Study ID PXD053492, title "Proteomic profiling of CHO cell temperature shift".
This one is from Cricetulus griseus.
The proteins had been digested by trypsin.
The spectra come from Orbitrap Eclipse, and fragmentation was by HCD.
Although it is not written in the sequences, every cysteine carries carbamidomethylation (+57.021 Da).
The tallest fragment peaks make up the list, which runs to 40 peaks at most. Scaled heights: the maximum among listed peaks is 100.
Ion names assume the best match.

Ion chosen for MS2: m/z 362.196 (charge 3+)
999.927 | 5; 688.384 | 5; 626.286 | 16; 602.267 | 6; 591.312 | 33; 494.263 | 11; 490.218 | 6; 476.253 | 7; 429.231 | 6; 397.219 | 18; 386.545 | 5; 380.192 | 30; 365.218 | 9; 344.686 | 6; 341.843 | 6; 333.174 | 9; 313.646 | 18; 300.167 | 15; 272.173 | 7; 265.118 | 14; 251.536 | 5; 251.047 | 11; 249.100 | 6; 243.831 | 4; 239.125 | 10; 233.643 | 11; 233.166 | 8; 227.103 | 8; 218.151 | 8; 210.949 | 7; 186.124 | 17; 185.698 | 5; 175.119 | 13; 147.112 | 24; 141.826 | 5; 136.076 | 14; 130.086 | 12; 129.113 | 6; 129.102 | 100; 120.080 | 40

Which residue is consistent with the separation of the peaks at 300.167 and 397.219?
Delta = 97.052; match: proline (P) (residue mass 97.053).

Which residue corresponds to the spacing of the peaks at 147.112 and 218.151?
Peak-to-peak difference 71.039; matches alanine (A), residue mass 71.037.

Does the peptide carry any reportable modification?
No, there is none to report.

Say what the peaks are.
147.112	y1
218.151	y2
365.218	y3
591.312	y5
344.686	y6^2+
186.124	b2
300.167	b3
397.219	b4
129.102	y1-18
130.086	y1-17
476.253	y4-18
380.192	b4-17
239.125	b5-17^2+
272.173	a3
227.103	internal-PE
120.080	immonium F

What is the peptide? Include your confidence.
  GKNPPPEFAK 99%

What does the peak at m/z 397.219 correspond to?
The m/z 397.219 peak is b4, meaning the first 4 residues (GKNP), charge 1+.